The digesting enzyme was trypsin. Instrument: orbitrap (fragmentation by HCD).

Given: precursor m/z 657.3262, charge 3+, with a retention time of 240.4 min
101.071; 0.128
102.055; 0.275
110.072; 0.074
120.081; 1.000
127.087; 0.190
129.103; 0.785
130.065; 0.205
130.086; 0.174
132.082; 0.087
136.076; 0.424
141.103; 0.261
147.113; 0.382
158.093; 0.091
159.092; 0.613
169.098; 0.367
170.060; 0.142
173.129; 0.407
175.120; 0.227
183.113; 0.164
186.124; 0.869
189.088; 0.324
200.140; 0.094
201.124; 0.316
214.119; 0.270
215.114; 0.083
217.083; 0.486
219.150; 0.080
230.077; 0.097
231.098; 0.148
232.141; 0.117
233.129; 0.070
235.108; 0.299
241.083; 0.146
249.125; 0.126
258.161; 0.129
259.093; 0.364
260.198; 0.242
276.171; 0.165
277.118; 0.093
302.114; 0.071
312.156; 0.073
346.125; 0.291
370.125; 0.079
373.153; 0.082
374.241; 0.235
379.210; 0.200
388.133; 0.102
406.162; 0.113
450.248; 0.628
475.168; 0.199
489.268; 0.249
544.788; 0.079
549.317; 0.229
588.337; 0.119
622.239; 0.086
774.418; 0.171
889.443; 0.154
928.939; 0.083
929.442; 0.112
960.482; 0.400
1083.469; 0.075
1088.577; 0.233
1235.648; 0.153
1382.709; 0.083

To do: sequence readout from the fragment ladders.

The precursor sits at m/z 657.3262 with charge 3+, so the neutral mass is 1968.957 Da.

Starting from water plus a proton (19.018), the y series reads from the C-terminus:
y1 147.113: +128.095 = K
y2 260.198: +113.085 = L/I
y3 374.241: +114.043 = N
y4 489.268: +115.027 = D
y5 588.337: +99.069 = V
y6 774.418: +186.081 = W
y7 889.443: +115.025 = D
y8 960.482: +71.039 = A
y9 1088.577: +128.095 = K
y10 1235.648: +147.071 = F
y11 1382.709: +147.061 = F
Final y -> MH+: 587.26 = residues not identified by this step

Partial sequence: {587.26}FFKADWVDNLK. Each L may be isoleucine.

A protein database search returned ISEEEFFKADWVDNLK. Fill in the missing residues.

587.26: ISEEE, 587.244 by calculation
Its calculated mass is 1968.947 Da, and the precursor gives 1968.957.

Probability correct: 99%
Ions assigned: 147.113 [y1] | 260.198 [y2] | 374.241 [y3] | 489.268 [y4] | 588.337 [y5] | 774.418 [y6] | 889.443 [y7] | 960.482 [y8] | 1088.577 [y9] | 544.788 [y9^2+] | 1235.648 [y10] | 1382.709 [y11] | 928.939 [y15^2+] | 201.124 [b2] | 129.103 [y1-H2O] | 130.086 [y1-NH3] | 183.113 [b2-H2O] | 312.156 [b3-H2O] | 173.129 [a2] | 346.125 [SEE internal] | 370.125 [EEE-H2O internal] | 373.153 [ADW internal] | 388.133 [EEE internal] | 406.162 [EEF internal] | 475.168 [SEEE internal] | 102.055 [immonium E] | 120.081 [immonium F] | 159.092 [immonium W] | 929.442 [y15^2+ isotope]